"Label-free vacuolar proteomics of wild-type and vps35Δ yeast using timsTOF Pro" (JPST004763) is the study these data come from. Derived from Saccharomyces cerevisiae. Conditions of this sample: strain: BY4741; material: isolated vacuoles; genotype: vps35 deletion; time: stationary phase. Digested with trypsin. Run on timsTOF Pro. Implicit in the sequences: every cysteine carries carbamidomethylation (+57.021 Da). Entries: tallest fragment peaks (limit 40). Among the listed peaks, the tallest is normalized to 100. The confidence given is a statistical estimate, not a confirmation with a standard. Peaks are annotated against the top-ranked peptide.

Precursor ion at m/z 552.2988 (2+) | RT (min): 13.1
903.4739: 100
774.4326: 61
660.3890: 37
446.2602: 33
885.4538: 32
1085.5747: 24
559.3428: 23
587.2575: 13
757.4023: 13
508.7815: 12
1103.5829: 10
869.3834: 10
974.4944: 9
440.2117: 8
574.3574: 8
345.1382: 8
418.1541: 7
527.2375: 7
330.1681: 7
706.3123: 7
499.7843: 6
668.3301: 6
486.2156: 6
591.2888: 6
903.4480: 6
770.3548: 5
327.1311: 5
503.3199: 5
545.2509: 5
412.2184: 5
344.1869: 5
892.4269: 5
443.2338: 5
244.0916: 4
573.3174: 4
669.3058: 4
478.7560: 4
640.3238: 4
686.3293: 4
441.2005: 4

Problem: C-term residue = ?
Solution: It is lysine (K).

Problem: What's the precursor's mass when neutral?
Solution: 1102.583 Da, from (m/z − 1.00728) × 2.

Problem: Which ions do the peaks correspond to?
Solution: [(446.2602, "y4"), (559.3428, "y5"), (660.3890, "y6"), (774.4326, "y7"), (903.4739, "y8"), (508.7815, "y9^2+"), (330.1681, "b3"), (545.2509, "b5"), (757.4023, "y7-NH3"), (885.4538, "y8-H2O"), (443.2338, "y8-H2O^2+"), (527.2375, "b5-H2O"), (640.3238, "b6-H2O"), (770.3548, "b7-NH3"), (1103.5829, "precursor"), (244.0916, "int(EN)"), (327.1311, "int(ENT-H2O)"), (345.1382, "int(ENT)")]

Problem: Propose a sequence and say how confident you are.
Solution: SLENTIEVAK (almost certain, 99%)

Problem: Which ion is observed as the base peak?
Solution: The signal at m/z 903.4739 corresponds to y8, namely the last 8 residues (ENTIEVAK), charge 1+.

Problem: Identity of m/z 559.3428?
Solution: The peak at m/z 559.3428 belongs to y5, i.e. the last 5 residues (IEVAK), charge 1+.

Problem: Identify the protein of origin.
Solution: Cell morphogenesis protein PAG1 (TAO3, P40468), residues 332 to 341.